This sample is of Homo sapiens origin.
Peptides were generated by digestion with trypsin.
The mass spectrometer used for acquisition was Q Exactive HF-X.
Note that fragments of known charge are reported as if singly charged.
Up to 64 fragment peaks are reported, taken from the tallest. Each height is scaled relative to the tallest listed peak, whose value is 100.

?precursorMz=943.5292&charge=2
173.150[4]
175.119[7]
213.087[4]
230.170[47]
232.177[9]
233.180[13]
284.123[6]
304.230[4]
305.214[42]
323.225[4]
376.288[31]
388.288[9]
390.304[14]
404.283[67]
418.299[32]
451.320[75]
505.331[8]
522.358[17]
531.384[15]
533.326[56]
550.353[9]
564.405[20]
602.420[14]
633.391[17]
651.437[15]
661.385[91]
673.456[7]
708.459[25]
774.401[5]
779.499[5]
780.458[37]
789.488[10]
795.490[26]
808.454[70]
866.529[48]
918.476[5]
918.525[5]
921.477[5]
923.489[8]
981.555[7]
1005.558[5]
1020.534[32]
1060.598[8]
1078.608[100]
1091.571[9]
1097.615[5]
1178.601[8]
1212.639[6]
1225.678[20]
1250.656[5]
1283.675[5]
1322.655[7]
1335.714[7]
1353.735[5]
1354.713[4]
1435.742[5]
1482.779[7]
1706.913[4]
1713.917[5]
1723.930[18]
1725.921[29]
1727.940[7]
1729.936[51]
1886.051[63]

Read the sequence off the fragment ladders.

Charge 2+ and m/z 943.5292 put the neutral mass of the precursor at 1885.044 Da.

y fragments, read from the C-terminus, starting with one water and one proton (19.018):
y1 451.320: +432.302 = K(+304.21)
y2 564.405: +113.085 = L/I
y3 651.437: +87.032 = S
y4 708.459: +57.022 = G
y5 795.490: +87.031 = S
y6 866.529: +71.039 = A
y7 981.555: +115.026 = D
y8 1078.608: +97.053 = P
y9 1225.678: +147.070 = F
y10 1353.735: +128.057 = Q
y11 1482.779: +129.044 = E
From the final y ion to the whole peptide (MH+): 403.27 = V with the terminal +304.21

b series, reading in from the N-terminus, initial value a proton (1.007):
b1 404.283: +403.276 = V with the terminal +304.21
b2 533.326: +129.043 = E
b3 661.385: +128.059 = Q
b4 808.454: +147.069 = F
b6 1020.534: +212.080 = a gap that may be D + P (this step gives no order)
b7 1091.571: +71.037 = A
b8 1178.601: +87.030 = S
b10 1322.655: +144.054 = a gap that may be G + S (this step gives no order)
b11 1435.742: +113.087 = L/I
Gap between the last b ion and the whole peptide (MH+, less water): 432.30 = K(+304.21)

The peptide (tmtpro)-VEQFPDASGSLK(tmtpro) is the match, with a theoretical mass of 1885.044 Da. These steps cannot tell L from I.

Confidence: high
Peak identities: 451.32 [y1], 564.41 [y2], 651.44 [y3], 708.46 [y4], 795.49 [y5], 866.53 [y6], 981.56 [y7], 1078.61 [y8], 1225.68 [y9], 1353.74 [y10], 1482.78 [y11], 404.28 [b1], 533.33 [b2], 661.39 [b3], 808.45 [b4], 1020.53 [b6], 1091.57 [b7], 1178.60 [b8], 1322.66 [b10], 1435.74 [b11], 1060.60 [y8-18], 1335.71 [y10-18], 376.29 [a1], 505.33 [a2], 633.39 [a3], 780.46 [a4], 1886.05 [p], 213.09 [internal PD], 284.12 [internal PDA], 305.21 [cleaved tag]